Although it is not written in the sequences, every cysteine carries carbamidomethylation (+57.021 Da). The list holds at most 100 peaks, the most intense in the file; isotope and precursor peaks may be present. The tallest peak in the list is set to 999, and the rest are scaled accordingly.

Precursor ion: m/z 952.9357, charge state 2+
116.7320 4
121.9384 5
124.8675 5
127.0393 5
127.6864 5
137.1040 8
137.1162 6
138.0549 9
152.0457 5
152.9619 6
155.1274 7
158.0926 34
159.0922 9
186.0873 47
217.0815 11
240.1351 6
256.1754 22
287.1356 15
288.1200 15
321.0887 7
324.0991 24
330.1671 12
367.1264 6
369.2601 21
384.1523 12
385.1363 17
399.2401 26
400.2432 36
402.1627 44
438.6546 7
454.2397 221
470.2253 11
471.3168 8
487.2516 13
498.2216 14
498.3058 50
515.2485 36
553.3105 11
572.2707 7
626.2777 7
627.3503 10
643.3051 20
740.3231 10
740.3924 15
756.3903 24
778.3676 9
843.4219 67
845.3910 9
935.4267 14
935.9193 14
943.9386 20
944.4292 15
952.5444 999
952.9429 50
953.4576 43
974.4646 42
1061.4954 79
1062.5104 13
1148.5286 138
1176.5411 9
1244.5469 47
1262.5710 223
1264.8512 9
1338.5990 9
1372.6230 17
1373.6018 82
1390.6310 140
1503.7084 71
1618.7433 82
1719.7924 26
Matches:
#1 NATDLQNSSMSEEELTK[Label:13C(6)15N(2)], 99%
Modifications: a heavy SILAC label on K17
Formula: C69[13C]6H125N19[15N]2O34S
Calculated monoisotopic mass: 1903.8561 Da
Precursor error: +0.4 ppm
Cleavages seen: 15 of 16
Taxon: Homo sapiens
Precursor neutral mass: 1903.857 Da
Order not fixed by the main ion series: N1-A2
Annotated peaks: 137.1162 (y1-18); 155.1274 (y1); 158.0926 (a2); 186.0873 (b2); 217.0815 (int. TD); 256.1754 (y2); 287.1356 (b3); 288.1200 (int. ATD); 330.1671 (int. TDL); 369.2601 (y3); 384.1523 (b4-18); 385.1363 (b4-17); 402.1627 (b4); 487.2516 (a5); 498.2216 (b5-17); 498.3058 (y4); 515.2485 (b5); 626.2777 (b6-17); 627.3503 (y5); 643.3051 (b6); 740.3231 (b7-17); 756.3903 (y6); 843.4219 (y7); 943.9386 (prec-18^2); 952.9429 (prec^2); 974.4646 (y8); 1061.4954 (y9); 1148.5286 (y10); 1262.5710 (y11); 1372.6230 (y12-18); 1373.6018 (y12-17); 1390.6310 (y12); 1503.7084 (y13); 1618.7433 (y14); 1719.7924 (y15)

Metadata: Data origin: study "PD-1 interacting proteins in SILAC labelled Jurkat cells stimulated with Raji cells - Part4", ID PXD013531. Species: Homo sapiens. The sample: strain: Jurkat T cells with heavy-labelled Raji B cells; material: PD-1-OST affinity-purified complexes from cell lysate; extract: Strep-Tactin affinity purification. The peptides result from digestion with trypsin. Acquired on Orbitrap Fusion Lumos. Fragment m/z values are singly charged equivalents where a charge could be assigned, and as recorded otherwise.